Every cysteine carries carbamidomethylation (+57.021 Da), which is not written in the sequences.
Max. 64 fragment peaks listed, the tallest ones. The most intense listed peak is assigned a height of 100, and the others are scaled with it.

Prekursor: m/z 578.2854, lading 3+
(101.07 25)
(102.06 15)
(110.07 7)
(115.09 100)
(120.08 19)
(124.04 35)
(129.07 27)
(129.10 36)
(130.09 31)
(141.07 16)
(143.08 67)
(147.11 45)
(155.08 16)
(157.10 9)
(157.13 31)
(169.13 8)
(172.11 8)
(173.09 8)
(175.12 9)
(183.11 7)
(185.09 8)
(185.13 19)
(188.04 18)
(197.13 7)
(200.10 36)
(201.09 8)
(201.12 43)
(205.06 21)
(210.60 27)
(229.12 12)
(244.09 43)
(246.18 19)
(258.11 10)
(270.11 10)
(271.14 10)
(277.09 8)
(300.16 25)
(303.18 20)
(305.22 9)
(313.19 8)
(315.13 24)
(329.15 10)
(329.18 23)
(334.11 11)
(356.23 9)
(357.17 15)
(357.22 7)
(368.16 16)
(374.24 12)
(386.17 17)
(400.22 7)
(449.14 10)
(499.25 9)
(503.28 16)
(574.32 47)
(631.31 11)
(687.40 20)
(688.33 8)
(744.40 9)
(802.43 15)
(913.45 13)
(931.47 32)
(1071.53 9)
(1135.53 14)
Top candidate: AAGADIVGM[Oxidation]EDLAEQVK
Reliability: high
Other contenders: none
Mods: oxidation on M9; Chemical formula: C72H121N19O28S; Monoisotopic mass: 1731.8349 Da; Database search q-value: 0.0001; Protein match: Large ribosomal subunit protein uL1 (rplA, Q0K603); Residues: 89-105; Organism: Cupriavidus necator; Observed mass: 1731.834 Da; Order not fixed by the main ion series: G8-M9
Assignments: a2 (115.09) | b2 (143.08) | y5 (574.32) | y1 (147.11) | internal GAD (244.09) | internal DI-CO (201.12) | b3 (200.10) | y1-H2O (129.10) | y8 (931.47) | y1-NH3 (130.09) | internal LA-CO (157.13) | internal AG (129.07) | internal ADI (300.16) | immonium Q (101.07) | internal AGAD (315.13) | internal GM[Oxidation] (205.06) | y6 (687.40) | internal LA (185.13) | y2 (246.18) | b5 (386.17) | b5-H2O (368.16) | y4 (503.28) | immonium E (102.06) | y7 (802.43) | internal EQV (357.17) | y10 (1135.53) | y8-H2O (913.45) | internal DI (229.12) | y3 (374.24) | internal GM[Oxidation]E (334.11) | internal EQ (258.11) | b4 (271.14) | internal AEQ (329.15) | y3-H2O (356.23) | internal VG (157.10) | b6 (499.25) | y10-CH4SO (1071.53) | internal AE (201.09) | internal AE-CO (173.09) | internal M[Oxidation]E (277.09) | a3 (172.11) | y3-NH3 (357.22)

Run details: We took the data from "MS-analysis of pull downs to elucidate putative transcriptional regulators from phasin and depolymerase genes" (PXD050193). Species of origin: Cupriavidus necator H16. Sample details: strain: Re2058/pCB113 (derived from H16); material: promoter pull-down eluate from crude protein extract; medium: mineral salts medium with canola oil and urea; treatment: promoter DNA pull-down. Cleaved with trypsin. The data come from Q Exactive HF. Note that fragments of known charge are reported as if singly charged.